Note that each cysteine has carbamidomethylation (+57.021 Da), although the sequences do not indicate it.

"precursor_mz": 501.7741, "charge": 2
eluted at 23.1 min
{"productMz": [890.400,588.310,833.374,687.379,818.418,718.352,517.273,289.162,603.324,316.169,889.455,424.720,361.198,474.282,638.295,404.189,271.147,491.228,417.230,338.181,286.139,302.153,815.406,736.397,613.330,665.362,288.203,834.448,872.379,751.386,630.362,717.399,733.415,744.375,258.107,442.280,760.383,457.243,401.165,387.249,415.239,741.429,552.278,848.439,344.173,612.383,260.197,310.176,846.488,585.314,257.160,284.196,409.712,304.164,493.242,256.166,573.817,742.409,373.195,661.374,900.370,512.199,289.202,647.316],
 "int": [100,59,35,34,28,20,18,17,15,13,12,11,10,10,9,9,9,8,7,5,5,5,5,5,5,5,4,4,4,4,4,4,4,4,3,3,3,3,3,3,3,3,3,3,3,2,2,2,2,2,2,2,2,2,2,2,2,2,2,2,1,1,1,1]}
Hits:
1. LAMVALDGGR | 99%
Mods: none
Elemental formula: C42H75N13O13S
Mass error: +0.8 ppm
Share of listed intensity explained: 36%
Bond coverage: 7 of 9
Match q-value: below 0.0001
Fragment assignments:
ion	m/z
y6	588.310
y7	687.379
y8	818.418
y5	517.273
y3	289.162
b3	316.169
y9	889.455
y4	404.189
int AMV	302.153
b4	415.239
int VAL	284.196
y8^2	409.712
Probable co-eluting peptide: LGDDELWR [z=2] - b3 286.139, y2 361.198, b4 401.165, y3 474.282, y4 603.324, y5 718.352, y6 833.374, y7 890.400

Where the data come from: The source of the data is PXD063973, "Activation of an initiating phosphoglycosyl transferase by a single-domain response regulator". Sample origin: Myxococcus xanthus DK 1622. The sample was digested using trypsin. Precursors were fragmented using HCD; instrument: Orbitrap Exploris 480.